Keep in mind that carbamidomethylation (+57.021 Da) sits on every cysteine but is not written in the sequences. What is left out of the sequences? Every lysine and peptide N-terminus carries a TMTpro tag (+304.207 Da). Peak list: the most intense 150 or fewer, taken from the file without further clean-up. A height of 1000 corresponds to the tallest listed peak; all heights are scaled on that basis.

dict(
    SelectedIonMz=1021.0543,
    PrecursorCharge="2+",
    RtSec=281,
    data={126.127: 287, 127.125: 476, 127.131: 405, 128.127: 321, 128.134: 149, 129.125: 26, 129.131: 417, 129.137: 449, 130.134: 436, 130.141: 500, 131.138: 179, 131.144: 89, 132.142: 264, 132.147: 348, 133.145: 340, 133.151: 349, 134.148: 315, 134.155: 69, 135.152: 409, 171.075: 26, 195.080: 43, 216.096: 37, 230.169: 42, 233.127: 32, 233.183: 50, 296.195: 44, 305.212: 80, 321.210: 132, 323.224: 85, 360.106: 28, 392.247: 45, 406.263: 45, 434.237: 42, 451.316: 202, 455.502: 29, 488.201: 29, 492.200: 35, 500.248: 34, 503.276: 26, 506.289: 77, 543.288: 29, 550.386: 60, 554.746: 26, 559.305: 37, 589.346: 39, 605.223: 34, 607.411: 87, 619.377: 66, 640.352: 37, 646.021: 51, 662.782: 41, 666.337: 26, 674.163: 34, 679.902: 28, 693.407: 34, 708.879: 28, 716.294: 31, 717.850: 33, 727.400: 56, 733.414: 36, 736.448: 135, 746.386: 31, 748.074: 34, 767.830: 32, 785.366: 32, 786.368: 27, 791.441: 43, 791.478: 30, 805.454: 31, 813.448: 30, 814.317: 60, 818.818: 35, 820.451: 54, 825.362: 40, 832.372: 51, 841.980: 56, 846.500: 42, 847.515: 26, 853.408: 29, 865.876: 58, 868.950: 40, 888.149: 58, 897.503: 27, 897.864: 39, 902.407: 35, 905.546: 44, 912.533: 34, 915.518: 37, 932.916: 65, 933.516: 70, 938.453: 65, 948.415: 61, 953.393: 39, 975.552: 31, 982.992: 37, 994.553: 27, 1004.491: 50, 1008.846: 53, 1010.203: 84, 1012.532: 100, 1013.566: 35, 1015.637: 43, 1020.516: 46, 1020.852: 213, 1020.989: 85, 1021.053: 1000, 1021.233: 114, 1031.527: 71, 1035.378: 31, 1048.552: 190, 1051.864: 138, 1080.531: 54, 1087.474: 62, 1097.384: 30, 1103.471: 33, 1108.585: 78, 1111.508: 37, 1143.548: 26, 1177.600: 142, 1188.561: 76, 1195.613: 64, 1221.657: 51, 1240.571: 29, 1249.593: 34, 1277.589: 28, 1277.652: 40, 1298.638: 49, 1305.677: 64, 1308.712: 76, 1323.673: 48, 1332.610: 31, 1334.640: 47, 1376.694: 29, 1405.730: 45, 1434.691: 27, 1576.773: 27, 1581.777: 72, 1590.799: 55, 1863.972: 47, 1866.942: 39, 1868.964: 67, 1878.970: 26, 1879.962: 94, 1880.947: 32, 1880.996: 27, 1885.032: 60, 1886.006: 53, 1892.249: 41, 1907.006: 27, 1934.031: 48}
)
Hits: {"SNLNSLDEQEGVK": "99%"}
Chemical formula: C74[13C]14H147N19[15N]4O31 | Theoretical neutral mass: 2040.0984 Da | Precursor error: -2.2 ppm | Matched intensity: 65% | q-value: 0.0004 | Source protein: Gamma-glutamylcyclotransferase (GGCT, O75223) | Location: 89-101 | Taxon: Homo sapiens | Observed mass: 2040.094 Da | Order taken from the database: none
Interpreted peaks: 451.316 y1; 550.386 y2; 607.411 y3; 736.448 y4; 1108.585 y7; 1221.657 y8; 1308.712 y9; 392.247 b1; 506.289 b2; 619.377 b3; 733.414 b4; 820.451 b5; 933.516 b6; 1048.552 b7; 1177.600 b8; 1305.677 b9; 1434.691 b10; 1590.799 b12; 846.500 y5-H2O; 975.552 y6-H2O; 1405.730 y10-NH3; 915.518 b6-H2O; 1031.527 b7-NH3; 1012.532 prec-NH3 2+; 1021.053 prec 2+; 305.212 whole tag; 126.127 reporter ion; 127.125 reporter ion; 127.131 reporter ion; 128.127 reporter ion; 128.134 reporter ion; 129.125 reporter ion; 129.131 reporter ion; 129.137 reporter ion; 130.134 reporter ion; 130.141 reporter ion; 131.138 reporter ion; 131.144 reporter ion; 132.142 reporter ion; 132.147 reporter ion; 133.145 reporter ion; 133.151 reporter ion; 134.148 reporter ion; 134.155 reporter ion; 135.152 reporter ion

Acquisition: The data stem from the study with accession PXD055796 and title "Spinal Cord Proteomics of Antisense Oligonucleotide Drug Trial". Sample organism: Homo sapiens. Recorded for this sample: run type: fraction series; material: spinal cord tissue; extract: high-pH reversed-phase peptide fraction; fraction: 56. For digestion, trypsin was used. Fragmentation was carried out by HCD, with Orbitrap Astral as the instrument.